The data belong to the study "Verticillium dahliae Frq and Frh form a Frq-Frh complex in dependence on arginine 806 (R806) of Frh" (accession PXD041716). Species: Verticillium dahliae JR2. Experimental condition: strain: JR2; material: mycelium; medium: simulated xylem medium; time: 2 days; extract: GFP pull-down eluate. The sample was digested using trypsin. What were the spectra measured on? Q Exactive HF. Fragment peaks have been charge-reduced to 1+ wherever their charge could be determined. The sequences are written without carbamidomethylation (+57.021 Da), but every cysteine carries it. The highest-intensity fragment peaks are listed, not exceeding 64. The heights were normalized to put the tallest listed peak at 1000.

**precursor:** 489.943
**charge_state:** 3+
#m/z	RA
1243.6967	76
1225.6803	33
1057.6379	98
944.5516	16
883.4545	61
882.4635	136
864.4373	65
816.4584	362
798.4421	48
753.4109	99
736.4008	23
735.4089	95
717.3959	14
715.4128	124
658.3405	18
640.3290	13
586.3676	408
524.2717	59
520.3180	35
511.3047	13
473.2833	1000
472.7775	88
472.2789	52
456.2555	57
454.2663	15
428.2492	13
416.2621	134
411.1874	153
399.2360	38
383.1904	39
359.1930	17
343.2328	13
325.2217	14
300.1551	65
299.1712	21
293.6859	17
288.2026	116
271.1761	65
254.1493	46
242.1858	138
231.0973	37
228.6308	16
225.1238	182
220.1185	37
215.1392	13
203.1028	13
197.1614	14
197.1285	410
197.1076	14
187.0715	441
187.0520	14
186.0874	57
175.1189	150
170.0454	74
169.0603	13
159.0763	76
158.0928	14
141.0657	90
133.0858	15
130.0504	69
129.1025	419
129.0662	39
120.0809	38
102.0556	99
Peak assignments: 473.2833 y4+, 187.0715 internal-GE, 197.1285 a2+, 586.3676 y5+, 816.4584 y7+, 225.1238 b2+, 411.1874 b4+, 175.1189 y1+, 242.1858 internal-LK, 882.4635 b8+, 416.2621 y3+, 715.4128 y6+, 288.2026 y2+, 753.4109 b7+, 102.0556 Imm-E, 1057.6379 y9+, 735.4089 b7-H2O+, 472.7775 y8++, 159.0763 internal-GE-CO, 1243.6967 y11+, 271.1761 y2-NH3+, 300.1551 internal-LGE, 524.2717 b5+, 186.0874 internal-GQ, 456.2555 y4-NH3+, 472.2789 internal-ELKT, 798.4421 y7-H2O+, 254.1493 a3+, 383.1904 a4+, 399.2360 y3-NH3+, 231.0973 internal-TE, 520.3180 y9-H2O++, 1225.6803 y11-H2O+, 299.1712 internal-LGQ, 293.6859 y5++, 359.1930 internal-KTE, 228.6308 y4-NH3++, 944.5516 y8+, 325.2217 internal-LKT-H2O, 158.0928 y1-NH3+, 169.0603 internal-GE-H2O, 203.1028 internal-TE-CO, 343.2328 internal-LKT, 428.2492 internal-GELK
Match: [Gln->pyro-Glu]-QLGELKTELGQLR - high
Modifications: cyclisation to pyroglutamate on the N-terminus | Chemical formula: C64H110N18O21 | Calculated mass: 1466.8093 Da | Matched intensity: 83% | Bonds covered: 10 of 12 | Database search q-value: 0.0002 | Precursor neutral mass: 1466.807 Da | Order taken from the database: Q1-L2, G3-E4